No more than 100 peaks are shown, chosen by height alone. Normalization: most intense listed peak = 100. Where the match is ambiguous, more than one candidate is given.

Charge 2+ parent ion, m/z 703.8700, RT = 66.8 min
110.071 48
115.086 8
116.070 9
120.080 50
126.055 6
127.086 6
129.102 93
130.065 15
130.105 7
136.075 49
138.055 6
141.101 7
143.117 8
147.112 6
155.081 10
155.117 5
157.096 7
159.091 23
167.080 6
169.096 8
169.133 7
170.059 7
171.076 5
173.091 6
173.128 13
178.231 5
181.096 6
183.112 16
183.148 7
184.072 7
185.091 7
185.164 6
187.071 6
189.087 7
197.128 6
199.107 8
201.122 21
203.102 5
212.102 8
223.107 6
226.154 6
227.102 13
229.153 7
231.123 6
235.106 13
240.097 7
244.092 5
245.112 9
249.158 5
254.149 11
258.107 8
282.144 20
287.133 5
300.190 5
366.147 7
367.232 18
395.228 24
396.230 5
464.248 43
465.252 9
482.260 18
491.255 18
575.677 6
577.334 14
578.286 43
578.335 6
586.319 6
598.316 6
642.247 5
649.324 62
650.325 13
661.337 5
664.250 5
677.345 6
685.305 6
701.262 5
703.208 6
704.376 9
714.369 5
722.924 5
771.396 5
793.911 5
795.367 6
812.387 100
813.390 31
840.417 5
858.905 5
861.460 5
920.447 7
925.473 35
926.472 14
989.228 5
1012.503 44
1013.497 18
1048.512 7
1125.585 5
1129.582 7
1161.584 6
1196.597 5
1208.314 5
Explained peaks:
y(5) 491.255
y(6) 578.286
y(7) 649.324
y(8) 812.387
y(9) 925.473
y(10) 1012.503
y(11) 1125.585
b(3) 282.144
b(4) 395.228
b(5) 482.260
y(8)-NH3 795.367
b(5)-H2O 464.248
b(6)-H2O 577.334
a(2) 155.081
a(3) 254.149
a(4) 367.232
int. LS-CO 173.128
int. LS-H2O 183.112
int. TT-H2O 185.091
int. LS 201.122
int. TT 203.102
int. YA 235.106
int. VLS 300.190
immonium Y 136.075
b(4) 13C 396.230
b(5)-H2O 13C 465.252
b(6)-H2O 13C 578.335
y(7) 13C 650.325
y(8) 13C 813.390
y(9) 13C 926.472
y(10) 13C 1013.497
Potential peptides:
- (pyro)-QAVLSLYASGRTTG [0.99]
Mods: cyclisation to pyroglutamate on the N-terminus | Calculated monoisotopic mass: 1405.7201 Da | Mass error: +3.8 ppm | Measured neutral mass: 1405.725 Da | Stretches of unproven order: Q1-V3, G10-G14

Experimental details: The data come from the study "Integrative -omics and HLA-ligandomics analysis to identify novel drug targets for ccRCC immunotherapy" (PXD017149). The sample derives from Homo sapiens. Sample details: material: tumor tissue; clinical group: clear cell renal cell carcinoma; extract: HLA class II peptides (Tü39 and L243 immunoprecipitation). No digest: the peptides were measured without adding a protease. MS/MS on LTQ Orbitrap, fragmentation by HCD.